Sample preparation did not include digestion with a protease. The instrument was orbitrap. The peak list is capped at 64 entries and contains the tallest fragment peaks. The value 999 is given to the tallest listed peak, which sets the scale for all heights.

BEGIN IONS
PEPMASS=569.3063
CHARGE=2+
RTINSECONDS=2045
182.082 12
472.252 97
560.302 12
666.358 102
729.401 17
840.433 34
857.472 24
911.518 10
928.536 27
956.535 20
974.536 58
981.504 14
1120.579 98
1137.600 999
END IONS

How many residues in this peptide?
Residues: 9.

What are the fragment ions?
182.082 (y1), 666.358 (y5), 981.504 (y8), 472.252 (b4), 729.401 (b6), 857.472 (b7), 956.535 (b8), 840.433 (b7-NH3), 928.536 (a8), 560.302 (prec-H2O²⁺), 1137.600 (prec)

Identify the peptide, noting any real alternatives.
RSLDTRQVY [99%]

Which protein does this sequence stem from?
Diphthine--ammonia ligase (DPH6, Q7L8W6), residues 77 to 85.

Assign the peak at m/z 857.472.
The ion b7 gives the peak at m/z 857.472; it corresponds to the first 7 residues (RSLDTRQ), charge 1+.

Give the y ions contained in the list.
y1, y5 and y8.

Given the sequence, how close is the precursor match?
Taking 569.3042 as the calculated m/z, the error equals +3.7 ppm.